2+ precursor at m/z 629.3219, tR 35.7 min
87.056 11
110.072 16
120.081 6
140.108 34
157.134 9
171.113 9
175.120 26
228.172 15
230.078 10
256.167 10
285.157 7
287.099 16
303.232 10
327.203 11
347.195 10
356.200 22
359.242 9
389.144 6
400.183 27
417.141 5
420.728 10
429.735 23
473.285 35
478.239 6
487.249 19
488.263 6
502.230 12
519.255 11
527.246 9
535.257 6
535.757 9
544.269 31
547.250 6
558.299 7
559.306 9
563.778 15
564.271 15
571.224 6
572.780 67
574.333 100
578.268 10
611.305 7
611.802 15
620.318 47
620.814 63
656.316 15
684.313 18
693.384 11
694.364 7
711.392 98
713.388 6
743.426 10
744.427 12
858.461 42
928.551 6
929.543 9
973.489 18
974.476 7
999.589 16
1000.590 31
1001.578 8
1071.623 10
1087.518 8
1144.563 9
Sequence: LGNDFHTNK[Propionyl]R (90%)
Mods: propionylation on K9; Molecular formula: C54H84N18O17; Error: +2.4 ppm; Share of listed intensity explained: 73%; Backbone bonds with an ion: 9 of 9; Protein's organism: Homo sapiens; Order taken from the database: none
Fragment matches: 87.056: imm N, 110.072: imm H, 120.081: imm F, 171.113: b2, 175.120: y1, 230.078: ND internal, 285.157: b3, 287.099: GND internal, 347.195: y5-H2O^2+, 356.200: y5^2+, 359.242: y2, 400.183: b4, 420.728: y6-H2O^2+, 429.735: y6^2+, 473.285: y3, 478.239: y7-H2O^2+, 487.249: y7^2+, 519.255: a5, 535.757: y8-NH3^2+, 544.269: y8^2+, 547.250: b5, 563.778: y9-H2O^2+, 564.271: y9-NH3^2+, 572.780: y9^2+, 574.333: y4, 620.318: precursor-H2O^2+, 620.814: precursor-NH3^2+, 656.316: a6, 684.313: b6, 693.384: y5-H2O, 694.364: y5-NH3, 711.392: y5, 858.461: y6, 973.489: y7, 1144.563: y9

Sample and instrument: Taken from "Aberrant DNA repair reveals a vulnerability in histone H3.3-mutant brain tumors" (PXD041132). Sample origin: Homo sapiens. Protein cleavage by trypsin. Note that the data were acquired on Q Exactive HF with HCD fragmentation.